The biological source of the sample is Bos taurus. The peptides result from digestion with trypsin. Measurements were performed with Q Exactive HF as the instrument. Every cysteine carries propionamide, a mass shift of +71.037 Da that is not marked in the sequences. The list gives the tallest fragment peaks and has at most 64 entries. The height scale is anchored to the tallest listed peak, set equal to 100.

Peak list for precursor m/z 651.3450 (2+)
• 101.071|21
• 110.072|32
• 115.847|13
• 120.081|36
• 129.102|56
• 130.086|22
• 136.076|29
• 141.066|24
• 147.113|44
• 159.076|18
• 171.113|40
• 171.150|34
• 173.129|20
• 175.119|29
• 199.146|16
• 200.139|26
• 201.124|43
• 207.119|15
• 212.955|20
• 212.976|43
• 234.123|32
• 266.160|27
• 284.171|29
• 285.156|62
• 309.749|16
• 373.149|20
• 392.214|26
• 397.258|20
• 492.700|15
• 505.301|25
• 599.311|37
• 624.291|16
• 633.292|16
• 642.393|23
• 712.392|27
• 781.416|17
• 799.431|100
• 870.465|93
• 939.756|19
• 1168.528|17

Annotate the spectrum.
{"imm. H": 110.07, "imm. F": 120.08, "y1-H2O": 129.10, "y1-NH3": 130.09, "AS-H2O internal": 141.07, "y1": 147.11, "AS internal": 159.08, "b2": 171.11, "SL-CO internal": 173.13, "SL internal": 201.12, "y2-H2O": 266.16, "y2": 284.17, "b3": 285.16, "y3": 397.26, "y5": 599.31, "y6": 712.39, "y7-H2O": 781.42, "y7": 799.43, "y8": 870.47}

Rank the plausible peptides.
LGNFASLSDLHK
Conf.: near certain
Alternatives: none

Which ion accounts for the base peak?
The signal at m/z 799.431 is annotated y7: the last 7 residues (SLSDLHK), charge 1+.

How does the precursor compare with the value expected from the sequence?
Expected m/z 651.3461; deviation -1.6 ppm.